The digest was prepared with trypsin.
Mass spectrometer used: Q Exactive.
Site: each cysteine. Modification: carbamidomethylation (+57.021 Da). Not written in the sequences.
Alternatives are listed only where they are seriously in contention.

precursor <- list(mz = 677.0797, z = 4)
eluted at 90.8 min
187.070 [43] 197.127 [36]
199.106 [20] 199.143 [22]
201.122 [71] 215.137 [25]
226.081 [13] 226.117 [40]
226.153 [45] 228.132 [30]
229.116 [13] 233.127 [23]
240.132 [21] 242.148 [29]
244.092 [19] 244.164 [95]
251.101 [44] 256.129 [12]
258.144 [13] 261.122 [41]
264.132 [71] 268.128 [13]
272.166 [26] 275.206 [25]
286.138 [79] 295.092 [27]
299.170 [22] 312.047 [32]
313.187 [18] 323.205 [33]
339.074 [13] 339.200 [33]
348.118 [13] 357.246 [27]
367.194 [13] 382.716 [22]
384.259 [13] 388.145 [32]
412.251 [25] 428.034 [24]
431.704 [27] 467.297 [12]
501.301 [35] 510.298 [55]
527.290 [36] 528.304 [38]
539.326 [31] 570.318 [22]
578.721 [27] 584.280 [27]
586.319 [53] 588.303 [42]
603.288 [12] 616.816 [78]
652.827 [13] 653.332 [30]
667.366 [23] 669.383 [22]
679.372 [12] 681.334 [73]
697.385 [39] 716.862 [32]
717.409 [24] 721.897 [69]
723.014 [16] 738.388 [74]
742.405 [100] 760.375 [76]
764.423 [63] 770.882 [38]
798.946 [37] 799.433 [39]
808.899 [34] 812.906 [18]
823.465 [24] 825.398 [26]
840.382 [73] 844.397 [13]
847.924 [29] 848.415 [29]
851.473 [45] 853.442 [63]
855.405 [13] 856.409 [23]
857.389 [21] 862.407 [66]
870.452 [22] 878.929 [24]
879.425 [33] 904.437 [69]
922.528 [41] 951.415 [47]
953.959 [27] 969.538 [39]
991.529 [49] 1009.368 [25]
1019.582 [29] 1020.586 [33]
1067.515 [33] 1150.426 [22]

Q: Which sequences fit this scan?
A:
1. AADRLPNLAS[Phospho]PSAEGPPRPCPGAAPR [0.99]

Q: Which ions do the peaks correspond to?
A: y2 272.166 | b5 527.290 | y11²⁺ 588.303 | y12²⁺ 616.816 | y13²⁺ 681.334 | y14²⁺ 716.862 | b7 738.388 | y15²⁺ 760.375 | y16²⁺ 808.899 | y8 825.398 | b25³⁺ 844.397 | b8 851.473 | y18-H3PO4²⁺ 878.929 | y18-H3PO4²⁺ 13C 879.425 | b10-H3PO4 991.529

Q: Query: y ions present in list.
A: y2, y8, y11, y12, y13, y14, y15 and y16.